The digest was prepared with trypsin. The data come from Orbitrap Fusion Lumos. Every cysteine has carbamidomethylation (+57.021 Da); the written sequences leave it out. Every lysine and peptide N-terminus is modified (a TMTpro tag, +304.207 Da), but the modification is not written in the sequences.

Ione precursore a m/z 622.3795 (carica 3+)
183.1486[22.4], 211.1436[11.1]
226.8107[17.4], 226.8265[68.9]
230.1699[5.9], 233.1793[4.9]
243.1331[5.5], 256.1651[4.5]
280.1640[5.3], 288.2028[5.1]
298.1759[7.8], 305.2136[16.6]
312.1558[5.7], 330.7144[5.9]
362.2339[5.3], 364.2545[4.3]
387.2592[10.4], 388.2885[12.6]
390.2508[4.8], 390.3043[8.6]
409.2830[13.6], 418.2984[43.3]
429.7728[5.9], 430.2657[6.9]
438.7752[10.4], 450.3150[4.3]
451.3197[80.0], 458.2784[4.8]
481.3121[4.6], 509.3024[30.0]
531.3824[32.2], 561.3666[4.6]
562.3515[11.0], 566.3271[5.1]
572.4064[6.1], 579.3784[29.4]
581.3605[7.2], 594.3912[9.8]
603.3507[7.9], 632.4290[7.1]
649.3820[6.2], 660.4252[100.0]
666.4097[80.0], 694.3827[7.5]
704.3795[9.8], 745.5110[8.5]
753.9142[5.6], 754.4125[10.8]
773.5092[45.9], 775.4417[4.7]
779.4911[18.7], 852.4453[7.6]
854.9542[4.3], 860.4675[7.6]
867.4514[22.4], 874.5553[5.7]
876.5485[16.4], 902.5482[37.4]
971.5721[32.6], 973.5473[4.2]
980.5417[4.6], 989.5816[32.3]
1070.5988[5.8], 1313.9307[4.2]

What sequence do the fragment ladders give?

Precursor neutral mass is 1864.117 Da (m/z 622.3795, charge state 3+).

y series (read from the C-terminus; start 19.018, water plus a proton):
y1 451.3197: +432.3019 = K(+304.21)
y2 579.3784: +128.0587 = Q
y3 666.4097: +87.0313 = S
y4 779.4911: +113.0814 = L/I
y5 876.5485: +97.0574 = P
Delta (MH+ - last y): 988.58 = a gap that this step does not resolve

b-ion ladder, read starting at the N-terminus, from a single proton (1.007):
b1 418.2984: +417.2911 = L/I with the terminal +304.21
b2 531.3824: +113.0840 = L/I
b3 660.4252: +129.0428 = E
b4 773.5092: +113.0840 = L/I
b5 902.5482: +129.0390 = E
b6 989.5816: +87.0334 = S

With a calculated mass of 1864.117 Da, LIELESPLSQK is the matched peptide. The masses do not tell L from I, so that choice is not read from the ladders.

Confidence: near certain, 99%
Fragment assignments: 660.43 -> b3, 451.32 -> y1, 666.41 -> y3, 773.51 -> b4, 418.30 -> b1, 902.55 -> b5, 971.57 -> b6-H2O, 989.58 -> b6, 531.38 -> b2, 579.38 -> y2, 183.15 -> PL-CO internal, 779.49 -> y4, 305.21 -> whole tag, 876.55 -> y5, 211.14 -> PL internal, 562.35 -> y2-NH3, 438.78 -> y5^2, 390.30 -> a1, 745.51 -> a4, 603.35 -> y8^2, 298.18 -> SPL internal, 632.43 -> a3, 430.27 -> y5-NH3^2, 649.38 -> y3-NH3, 429.77 -> y5-H2O^2, 874.56 -> a5, 243.13 -> IE internal, 280.16 -> SPL-H2O internal, 390.25 -> y4^2, 561.37 -> y2-H2O